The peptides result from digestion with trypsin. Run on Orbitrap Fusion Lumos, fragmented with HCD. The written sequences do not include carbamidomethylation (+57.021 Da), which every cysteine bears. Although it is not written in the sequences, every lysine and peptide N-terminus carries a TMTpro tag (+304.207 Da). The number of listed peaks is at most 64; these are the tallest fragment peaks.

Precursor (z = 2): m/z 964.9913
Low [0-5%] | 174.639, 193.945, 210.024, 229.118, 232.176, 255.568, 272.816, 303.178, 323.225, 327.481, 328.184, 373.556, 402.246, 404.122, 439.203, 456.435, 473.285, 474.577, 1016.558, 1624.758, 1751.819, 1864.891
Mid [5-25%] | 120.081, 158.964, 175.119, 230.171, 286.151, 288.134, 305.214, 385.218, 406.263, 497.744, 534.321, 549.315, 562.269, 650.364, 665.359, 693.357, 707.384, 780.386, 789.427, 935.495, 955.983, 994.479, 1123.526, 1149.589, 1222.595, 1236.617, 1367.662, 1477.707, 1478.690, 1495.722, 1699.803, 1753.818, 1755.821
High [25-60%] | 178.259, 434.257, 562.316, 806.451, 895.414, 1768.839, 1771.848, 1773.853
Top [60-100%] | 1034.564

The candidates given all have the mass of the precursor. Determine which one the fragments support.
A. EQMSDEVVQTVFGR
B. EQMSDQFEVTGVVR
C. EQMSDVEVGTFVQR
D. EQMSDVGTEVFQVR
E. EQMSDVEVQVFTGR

C fits best. Matches among the b and y ions: 15 for A, 11 for B, 21 for C, 15 for D and 17 for E.

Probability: 0.99
Peak labels: {"y1": 175.119, "y2": 303.178, "y3": 402.246, "y4": 549.315, "y5": 650.364, "y6": 707.384, "y7": 806.451, "y8": 935.495, "y9": 1034.564, "y10": 1149.589, "y11": 1236.617, "y12": 1367.662, "y13": 1495.722, "b1": 434.257, "b2": 562.316, "b3": 693.357, "b4": 780.386, "b5": 895.414, "b6": 994.479, "b7": 1123.526, "b8": 1222.595, "y2-NH3": 286.151, "y3-NH3": 385.218, "y7-NH3": 789.427, "y9-H2O": 1016.558, "y13-H2O": 1477.707, "y13-NH3": 1478.690, "a1": 406.263, "a2": 534.321, "a3": 665.359, "precursor-H2O^2": 955.983, "VE internal": 229.118, "Imm-F": 120.081, "tag ion": 305.214}